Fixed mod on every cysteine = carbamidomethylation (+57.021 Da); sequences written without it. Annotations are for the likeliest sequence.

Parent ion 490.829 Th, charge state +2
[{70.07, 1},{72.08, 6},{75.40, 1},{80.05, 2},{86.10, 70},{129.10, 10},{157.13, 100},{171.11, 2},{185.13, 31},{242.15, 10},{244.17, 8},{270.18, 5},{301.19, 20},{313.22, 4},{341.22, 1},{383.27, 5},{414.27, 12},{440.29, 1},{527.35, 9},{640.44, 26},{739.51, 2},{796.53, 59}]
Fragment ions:
157.13 a2
86.10 imm. L/I
796.53 y8
185.13 b2
640.44 y6
301.19 y3
414.27 y4
242.15 b3
129.10 y1-H2O
527.35 y5
244.17 y2
72.08 imm. V
270.18 LGV internal
383.27 LGVL internal
313.22 a4
739.51 y7
171.11 LG internal
341.22 b4
70.07 imm. P
Assignment: ALGVLLLGPK
Assignment confidence: firm
Close rivals: -
Modified residues: none; Bonds covered: 7 of 9; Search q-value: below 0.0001; Taxon: Nitrososphaera viennensis; Measured neutral mass: 979.643 Da

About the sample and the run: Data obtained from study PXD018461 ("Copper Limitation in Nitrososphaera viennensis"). This sample is of Nitrososphaera viennensis EN76 origin. Sample details: strain: EN76; material: cells; treatment: copper limitation (TETA chelator); time: 13 days; extract: TRIzol protein extract. Digestion protease: trypsin. Spectra were acquired on Q Exactive Plus. Multiply charged fragments may be listed at their singly charged m/z, since the data were charge-deconvoluted.